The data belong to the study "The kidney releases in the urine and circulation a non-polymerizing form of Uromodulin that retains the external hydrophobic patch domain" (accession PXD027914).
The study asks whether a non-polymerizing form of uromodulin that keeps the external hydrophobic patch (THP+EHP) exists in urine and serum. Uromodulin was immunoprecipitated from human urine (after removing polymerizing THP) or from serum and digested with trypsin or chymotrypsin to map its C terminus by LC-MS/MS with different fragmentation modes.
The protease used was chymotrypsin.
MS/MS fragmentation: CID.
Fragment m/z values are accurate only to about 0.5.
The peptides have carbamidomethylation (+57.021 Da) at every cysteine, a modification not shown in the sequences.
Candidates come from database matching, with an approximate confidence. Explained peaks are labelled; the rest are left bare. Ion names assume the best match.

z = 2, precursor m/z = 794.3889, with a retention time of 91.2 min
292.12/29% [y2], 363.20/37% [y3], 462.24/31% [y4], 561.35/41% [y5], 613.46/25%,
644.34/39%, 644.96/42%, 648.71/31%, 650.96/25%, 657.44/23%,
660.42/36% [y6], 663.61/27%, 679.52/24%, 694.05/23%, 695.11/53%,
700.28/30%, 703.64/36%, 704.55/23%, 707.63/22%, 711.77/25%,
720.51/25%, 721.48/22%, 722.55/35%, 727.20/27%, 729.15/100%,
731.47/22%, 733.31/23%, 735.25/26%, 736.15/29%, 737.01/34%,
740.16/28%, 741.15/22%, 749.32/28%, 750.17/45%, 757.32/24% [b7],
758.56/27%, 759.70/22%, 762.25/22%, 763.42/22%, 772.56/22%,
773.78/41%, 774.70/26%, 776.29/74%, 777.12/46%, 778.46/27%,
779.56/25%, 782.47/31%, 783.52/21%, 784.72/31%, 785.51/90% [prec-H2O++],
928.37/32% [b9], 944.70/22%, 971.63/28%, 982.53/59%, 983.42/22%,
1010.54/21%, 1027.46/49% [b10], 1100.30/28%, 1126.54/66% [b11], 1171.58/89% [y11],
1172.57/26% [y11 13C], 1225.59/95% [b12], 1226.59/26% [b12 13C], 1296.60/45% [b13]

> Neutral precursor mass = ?
1586.763 Da, found by subtracting 1.00728 from the m/z and multiplying the difference by 2.

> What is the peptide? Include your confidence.
#1 LDSTPQDGNVVVACL, probability 99%